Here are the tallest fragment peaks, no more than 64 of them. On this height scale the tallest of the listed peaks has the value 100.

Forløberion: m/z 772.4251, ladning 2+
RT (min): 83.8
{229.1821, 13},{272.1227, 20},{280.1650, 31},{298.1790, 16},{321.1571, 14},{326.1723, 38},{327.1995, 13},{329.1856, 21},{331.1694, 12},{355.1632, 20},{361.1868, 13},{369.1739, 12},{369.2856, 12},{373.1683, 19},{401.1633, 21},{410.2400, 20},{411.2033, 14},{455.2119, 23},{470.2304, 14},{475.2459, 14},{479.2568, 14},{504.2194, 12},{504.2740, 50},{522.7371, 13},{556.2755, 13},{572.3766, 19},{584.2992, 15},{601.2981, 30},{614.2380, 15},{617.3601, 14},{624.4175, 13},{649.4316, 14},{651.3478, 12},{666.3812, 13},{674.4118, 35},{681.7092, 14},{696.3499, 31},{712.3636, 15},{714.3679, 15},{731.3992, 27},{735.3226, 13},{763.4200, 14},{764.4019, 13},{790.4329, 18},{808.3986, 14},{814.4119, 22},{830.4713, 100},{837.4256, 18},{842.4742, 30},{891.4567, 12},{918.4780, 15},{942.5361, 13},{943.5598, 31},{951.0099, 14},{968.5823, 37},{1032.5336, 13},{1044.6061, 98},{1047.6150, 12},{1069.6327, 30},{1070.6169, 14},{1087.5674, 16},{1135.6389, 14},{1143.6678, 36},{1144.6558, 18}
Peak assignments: 504.2740 -> y4+; 617.3601 -> y5+; 731.3992 -> y6+; 830.4713 -> y7+; 943.5598 -> y8+; 1044.6061 -> y9+; 1143.6678 -> y10+; 272.1227 -> b3+; 401.1633 -> b4+; 714.3679 -> b7+; 696.3499 -> b7-H2O+; 1135.6389 -> b11-H2O+; 373.1683 -> a4+; 763.4200 -> precursor-H2O++; 327.1995 -> internal-IVN
Match: GVDEVTIVNILTN(+0.98)R
How sure: 95%
PTMs: deamidation on N13; Elemental formula: C66H114N18O24; Share of listed intensity explained: 37%; Protein: Annexin A2 (ANXA2, P07355); Residues: 50-63; Species: Homo sapiens; Neutral mass: 1542.836 Da; Order not shown by the fragments: G1-D3, L11-R14

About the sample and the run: The sample was obtained from Homo sapiens. Sample details: material: cerebral cortex; clinical group: Alzheimer disease; extract: sarkosyl-insoluble fraction. Proteins were cut into peptides with trypsin. Spectra were acquired on timsTOF Pro.